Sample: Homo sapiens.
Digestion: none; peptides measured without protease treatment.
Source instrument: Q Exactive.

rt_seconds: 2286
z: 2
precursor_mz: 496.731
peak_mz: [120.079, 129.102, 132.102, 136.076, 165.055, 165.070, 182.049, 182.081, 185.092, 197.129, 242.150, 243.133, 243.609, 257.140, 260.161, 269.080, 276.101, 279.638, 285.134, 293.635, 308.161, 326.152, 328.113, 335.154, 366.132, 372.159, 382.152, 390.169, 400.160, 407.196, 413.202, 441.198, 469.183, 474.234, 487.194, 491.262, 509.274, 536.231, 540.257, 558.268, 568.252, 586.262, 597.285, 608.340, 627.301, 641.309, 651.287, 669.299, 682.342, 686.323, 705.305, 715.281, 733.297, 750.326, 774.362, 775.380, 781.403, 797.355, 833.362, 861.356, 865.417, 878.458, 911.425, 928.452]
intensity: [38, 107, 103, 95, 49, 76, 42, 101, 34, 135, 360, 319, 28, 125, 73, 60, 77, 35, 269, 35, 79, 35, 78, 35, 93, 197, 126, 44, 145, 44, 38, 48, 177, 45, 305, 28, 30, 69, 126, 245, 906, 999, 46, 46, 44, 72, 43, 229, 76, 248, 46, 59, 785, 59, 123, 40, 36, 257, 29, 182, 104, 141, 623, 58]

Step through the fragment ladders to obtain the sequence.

The precursor ion at m/z 496.731 carries charge 2+, so its neutral mass is 991.447 Da.

y ions read from the C-terminal end; the starting point is water plus a proton (19.018):
y1 132.102: +113.084 = L/I
y2 260.161: +128.059 = Q
y3 407.196: +147.035 = M(+15.99)
MH+ exceeds the last y ion by 585.26, corresponding to residues not identified by this step

The b series goes from the N-terminus, and its starting value is a proton (1.007):
b2 285.134: +284.127 = perhaps F + H (order unknown)
b3 400.160: +115.026 = D
b4 487.194: +87.034 = S
b5 586.262: +99.068 = V
b6 733.297: +147.035 = M(+15.99)
b7 861.356: +128.059 = Q
Subtracting water and the last b ion from MH+: 113.09 = L/I

From these steps alone: <gap 284.127>DSVM[+15.9949]QL. L is written for L/I.

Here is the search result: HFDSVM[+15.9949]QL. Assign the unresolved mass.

Gap 284.127 -> HF (284.127)
Its calculated mass is 991.443 Da, and the precursor gives 991.447.

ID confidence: firm
Peak identities:
b5	586.26
b5-H2O	568.25
b6	733.30
y2-H2O	242.15
y2-NH3	243.13
b4	487.19
b2	285.13
b7-CH4SO	797.36
a5	558.27
b6-CH4SO	669.30
b7	861.36
b4-H2O	469.18
b3	400.16
b3-H2O	382.15
a2	257.14
y1	132.10
internal-M[+15.9949]Q	276.10
y2	260.16
b6-H2O	715.28
a6	705.31
y3-NH3	390.17
y3	407.20
imm. F	120.08
b5++	293.64
a7	833.36